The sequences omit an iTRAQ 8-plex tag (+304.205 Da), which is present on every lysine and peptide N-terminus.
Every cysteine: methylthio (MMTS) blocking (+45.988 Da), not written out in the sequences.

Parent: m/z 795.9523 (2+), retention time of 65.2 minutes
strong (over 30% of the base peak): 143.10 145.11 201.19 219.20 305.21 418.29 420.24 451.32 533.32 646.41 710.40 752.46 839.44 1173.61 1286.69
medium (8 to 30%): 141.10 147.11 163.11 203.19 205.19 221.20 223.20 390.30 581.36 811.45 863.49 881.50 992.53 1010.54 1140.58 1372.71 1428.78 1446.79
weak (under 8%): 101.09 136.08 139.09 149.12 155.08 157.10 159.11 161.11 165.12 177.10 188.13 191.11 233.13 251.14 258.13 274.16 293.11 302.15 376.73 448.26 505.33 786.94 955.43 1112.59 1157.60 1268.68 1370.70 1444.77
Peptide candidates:
1) IYEEPGFK, probability 99%
Chemical formula: C61[13C]14H115N15[15N]2O20
Calculated mass: 1589.8915 Da
Explained intensity: 45%
Bond coverage: 5 of 7
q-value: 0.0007
Observed mass: 1589.890 Da
Order taken from the database: P5-F7
Peak assignments: 293.11 int. YE; 302.15 int. PGF; 305.21 cleaved tag; 376.73 y4²⁺; 390.30 a1; 418.29 b1; 451.32 y1; 581.36 b2; 710.40 b3; 752.46 y4; 786.94 precursor-H2O²⁺; 811.45 a4; 839.44 b4; 863.49 y5-H2O; 881.50 y5; 992.53 y6-H2O; 1010.54 y6; 1112.59 a7; 1140.58 b7; 1173.61 y7

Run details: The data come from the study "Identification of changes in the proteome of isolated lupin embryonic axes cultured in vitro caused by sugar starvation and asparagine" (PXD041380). Species in the dataset: Lupinus albus and Lupinus mutabilis. Conditions of this sample: material: embryonic axes; time: 96 h in vitro culture; medium: Heller medium. Digestion enzyme: trypsin. Source instrument: Q Exactive.